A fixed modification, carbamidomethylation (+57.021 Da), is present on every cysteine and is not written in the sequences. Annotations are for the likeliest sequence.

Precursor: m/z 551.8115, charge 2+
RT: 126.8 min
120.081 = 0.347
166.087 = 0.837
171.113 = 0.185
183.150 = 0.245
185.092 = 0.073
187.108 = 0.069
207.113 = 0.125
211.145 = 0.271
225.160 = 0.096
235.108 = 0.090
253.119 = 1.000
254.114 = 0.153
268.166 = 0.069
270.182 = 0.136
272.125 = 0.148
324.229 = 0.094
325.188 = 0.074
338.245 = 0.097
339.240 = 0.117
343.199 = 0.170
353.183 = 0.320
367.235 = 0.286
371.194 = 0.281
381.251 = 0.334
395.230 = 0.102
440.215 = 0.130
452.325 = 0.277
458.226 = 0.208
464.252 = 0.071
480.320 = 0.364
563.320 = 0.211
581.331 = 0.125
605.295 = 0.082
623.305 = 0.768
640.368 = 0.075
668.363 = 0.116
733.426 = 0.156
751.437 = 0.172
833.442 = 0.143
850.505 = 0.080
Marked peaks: 120.081 = Imm-F, 166.087 = y(1), 171.113 = b(2), 183.150 = PL-CO internal, 185.092 = PS internal, 187.108 = SV internal, 211.145 = PL internal, 235.108 = y(2)-H2O, 253.119 = y(2), 254.114 = PSS-H2O internal, 270.182 = b(3), 272.125 = PSS internal, 339.240 = a(4), 367.235 = b(4), 371.194 = PSSV internal, 395.230 = PLPS internal, 452.325 = a(5), 458.226 = PSSVS internal, 480.320 = b(5), 581.331 = PLPSSV internal, 605.295 = y(6)-H2O, 623.305 = y(6), 733.426 = b(8)-H2O, 751.437 = b(8), 833.442 = y(8), 850.505 = b(9)
Match: IGVPLPSSVSF - 99%
PTMs: none
Calculated monoisotopic mass: 1101.6070 Da
Precursor mass error: +1.3 ppm
Intensity explained: 77%
Source protein: Collagen alpha-1(XV) chain (COL15A1, P39059)
Residues: 47-57
Precursor neutral mass: 1101.608 Da
Order not shown by the fragments: I1-G2, P6-S8

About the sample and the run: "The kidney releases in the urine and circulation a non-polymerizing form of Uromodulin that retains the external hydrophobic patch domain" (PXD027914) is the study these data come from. The sample was obtained from Homo sapiens. Sample conditions: method: Orbitrap Fusion Lumos, chymotrypsin digest, EThcD. Protein cleavage by chymotrypsin. Precursors were fragmented using HCD.